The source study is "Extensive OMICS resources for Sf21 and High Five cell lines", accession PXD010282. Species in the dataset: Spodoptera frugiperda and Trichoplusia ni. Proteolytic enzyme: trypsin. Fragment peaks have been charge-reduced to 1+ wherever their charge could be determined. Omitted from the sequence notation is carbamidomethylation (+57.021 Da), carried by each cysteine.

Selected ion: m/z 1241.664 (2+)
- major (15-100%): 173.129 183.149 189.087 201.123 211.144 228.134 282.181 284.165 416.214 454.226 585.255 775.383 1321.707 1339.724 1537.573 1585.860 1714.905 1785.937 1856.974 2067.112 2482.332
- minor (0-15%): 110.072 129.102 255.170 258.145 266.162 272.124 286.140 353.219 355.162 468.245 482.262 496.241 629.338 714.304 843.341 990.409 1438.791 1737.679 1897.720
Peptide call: STLNPLAAEFVPTRPLPTATEEK
Probability correct: 0.90
Chemical formula: C111H180N28O36
Calculated mass: 2481.3115 Da
Explained intensity: 64%
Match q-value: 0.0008
Measured neutral mass: 2481.313 Da
Residues the ladder does not order: S1-T2, L3-N4, P5-L6, P12-L16, P17-K23
Interpreted peaks:
y1-H2O 129.10
int(PL-CO) 183.15
b2 189.09
int(PL) 211.14
int(LN) 228.13
y2-H2O 258.15
int(AAE) 272.12
int(PLA) 282.18
int(PLAA) 353.22
b4 416.21
int(PLAAE) 482.26
b5-NH3 496.24
y7 775.38
y12-H2O 1321.71
y12 1339.72
y13 1438.79
y14 1585.86
y15 1714.91
y16 1785.94
y17 1856.97
y19 2067.11
prec 2482.33